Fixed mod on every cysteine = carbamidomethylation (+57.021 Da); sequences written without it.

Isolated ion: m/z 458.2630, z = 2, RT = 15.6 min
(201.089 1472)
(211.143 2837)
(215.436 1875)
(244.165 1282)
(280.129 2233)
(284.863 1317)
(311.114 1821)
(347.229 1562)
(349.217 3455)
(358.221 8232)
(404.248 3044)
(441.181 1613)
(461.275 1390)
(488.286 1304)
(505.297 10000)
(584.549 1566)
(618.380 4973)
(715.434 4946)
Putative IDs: {"EAPLTGK(lac)K": "75%", "EAPLTGKK(lac)": "15%"}
Same sequence; the site is what is uncertain.
Observed mass: 914.511 Da
What each peak is under the best match:
* 201.089 = b2
* 211.143 = internal PL
* 280.129 = b3-H2O
* 347.229 = y2
* 349.217 = y6-H2O++
* 358.221 = y6++
* 404.248 = y3
* 505.297 = y4
* 618.380 = y5
* 715.434 = y6

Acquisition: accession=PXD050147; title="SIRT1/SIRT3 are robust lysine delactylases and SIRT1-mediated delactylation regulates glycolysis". The specimen is from Homo sapiens. Conditions of this sample: strain: HepG2; material: cells; health: hepatoblastoma; genotype: wild type; extract: lysine lactylation peptide enrichment (pan anti-Kla). enzyme=trypsin. Tandem mass spectra were obtained on Q Exactive HF by means of HCD fragmentation.